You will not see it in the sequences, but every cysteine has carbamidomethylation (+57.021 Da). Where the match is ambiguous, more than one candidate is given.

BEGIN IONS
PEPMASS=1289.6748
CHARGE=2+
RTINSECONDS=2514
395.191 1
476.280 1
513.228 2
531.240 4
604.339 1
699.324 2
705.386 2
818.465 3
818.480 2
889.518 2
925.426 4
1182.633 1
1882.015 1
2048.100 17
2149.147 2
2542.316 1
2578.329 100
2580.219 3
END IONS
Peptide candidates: {"VDQSTPAPEPPISDGVVALTGASTLR": "fairly confident"}
Modifications: none | Monoisotopic mass: 2577.3286 Da | Explained intensity: 96% | Source protein: YdcF-like family protein (CCNA_02301, A0A0H3C9H1) | Organism: Caulobacter vibrioides | Measured neutral mass: 2577.335 Da
Ions assigned:
- precursor, 2578.329
- y21, 2048.100
- b5, 531.240
- b9, 925.426
- y17-H2O++, 818.465
- b7, 699.324
- y7, 705.386
- y22, 2149.147
- b5-H2O, 513.228
- y9, 889.518
- y8, 818.480
- y4, 476.280
- internal-PAPE, 395.191
- y6, 604.339
- y24++, 1182.633

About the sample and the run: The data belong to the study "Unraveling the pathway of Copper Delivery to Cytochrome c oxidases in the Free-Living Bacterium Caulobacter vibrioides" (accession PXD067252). Source organism: Caulobacter vibrioides NA1000. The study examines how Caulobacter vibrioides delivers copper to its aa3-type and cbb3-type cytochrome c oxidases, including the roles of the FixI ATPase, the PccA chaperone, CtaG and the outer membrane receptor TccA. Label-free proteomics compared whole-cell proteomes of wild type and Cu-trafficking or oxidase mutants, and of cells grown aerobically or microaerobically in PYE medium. Recorded for this sample: strain: NA1000; material: whole cells. Digestion protease: trypsin. Tandem mass spectra were obtained on timsTOF Pro.